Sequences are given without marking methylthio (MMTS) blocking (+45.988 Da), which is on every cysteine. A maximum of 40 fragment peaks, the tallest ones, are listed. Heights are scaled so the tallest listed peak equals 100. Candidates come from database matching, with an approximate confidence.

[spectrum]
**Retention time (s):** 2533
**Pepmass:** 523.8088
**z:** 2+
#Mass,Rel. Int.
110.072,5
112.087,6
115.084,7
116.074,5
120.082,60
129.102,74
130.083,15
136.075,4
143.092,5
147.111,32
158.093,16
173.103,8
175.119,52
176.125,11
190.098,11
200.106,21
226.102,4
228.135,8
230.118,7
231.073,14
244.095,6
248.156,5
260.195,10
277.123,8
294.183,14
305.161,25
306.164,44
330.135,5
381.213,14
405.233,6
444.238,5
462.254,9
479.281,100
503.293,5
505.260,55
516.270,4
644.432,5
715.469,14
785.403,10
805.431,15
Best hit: LKDELSLTK (90%)
Formula: C46H83N11O16
Precursor mass error: +1.1 ppm
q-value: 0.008
Organism: Solanum tuberosum
Neutral mass: 1045.603 Da
Order not shown by the fragments: L1-K2, D3-L7
Ion assignments: 129.10 [y1-18], 147.11 [y1], 248.16 [y2], 805.43 [y7]

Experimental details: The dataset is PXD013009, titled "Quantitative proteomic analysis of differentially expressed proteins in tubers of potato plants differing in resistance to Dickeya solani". Material from Solanum tuberosum was analysed. Sample conditions: material: tuber tissue. Proteins were cut into peptides with trypsin. Mass spectrometer used: Q Exactive.